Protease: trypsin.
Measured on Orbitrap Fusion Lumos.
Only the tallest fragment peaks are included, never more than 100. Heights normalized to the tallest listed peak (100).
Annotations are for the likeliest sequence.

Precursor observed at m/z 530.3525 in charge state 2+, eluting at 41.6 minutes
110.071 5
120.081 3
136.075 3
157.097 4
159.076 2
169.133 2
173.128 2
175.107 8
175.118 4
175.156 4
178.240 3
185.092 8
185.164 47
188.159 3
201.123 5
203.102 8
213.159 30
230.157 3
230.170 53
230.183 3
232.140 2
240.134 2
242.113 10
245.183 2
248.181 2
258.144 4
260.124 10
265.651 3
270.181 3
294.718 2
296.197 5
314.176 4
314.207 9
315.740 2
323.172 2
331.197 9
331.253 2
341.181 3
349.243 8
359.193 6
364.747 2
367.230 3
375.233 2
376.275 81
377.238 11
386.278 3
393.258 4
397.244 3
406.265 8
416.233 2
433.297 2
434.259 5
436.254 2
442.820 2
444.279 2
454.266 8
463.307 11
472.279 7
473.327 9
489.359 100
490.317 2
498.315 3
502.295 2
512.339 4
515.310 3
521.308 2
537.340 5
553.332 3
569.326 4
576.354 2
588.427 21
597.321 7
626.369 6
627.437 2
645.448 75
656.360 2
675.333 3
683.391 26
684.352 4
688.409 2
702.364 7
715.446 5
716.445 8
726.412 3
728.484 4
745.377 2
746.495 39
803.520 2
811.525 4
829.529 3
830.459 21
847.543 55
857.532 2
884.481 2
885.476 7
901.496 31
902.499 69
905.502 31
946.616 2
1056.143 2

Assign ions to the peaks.
376.275 is y_1 +K(tmt) | 489.359 is y_2 +L | 588.427 is y_3 +V | 645.448 is y_4 +G | 746.495 is y_5 +T | 847.543 is y_6 +T | 946.616 is y_7 +V | 213.159 is b_2 +LV | 314.207 is b_3 +T | 472.279 is b_5 +TG | 627.437 is y_4-H2O | 728.484 is y_5-H2O | 364.747 is y_5-H2O++ | 829.529 is y_6-H2O | 296.197 is b_3-H2O | 397.244 is b_4-H2O | 454.266 is b_5-H2O | 553.332 is b_6-H2O | 185.164 is a_2 | 444.279 is a_5 | 157.097 is int(GV) | 159.076 is int(TG) | 173.128 is int(VT-CO) | 175.107 is int(TT-CO) | 185.092 is int(TT-H2O) | 201.123 is int(VT) | 203.102 is int(TT) | 240.134 is int(TGV-H2O) | 242.113 is int(TTG-H2O) | 258.144 is int(TGV) | 260.124 is int(TTG) | 270.181 is int(GVL) | 359.193 is int(VTTG) | 230.170 is whole tag

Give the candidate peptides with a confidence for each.
LVTTGVLK(tmt) (99%)

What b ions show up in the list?
b2, b3 and b5.

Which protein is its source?
Histone H1.0 (H1-0, A0ABI8A3L6), residues 75 to 82.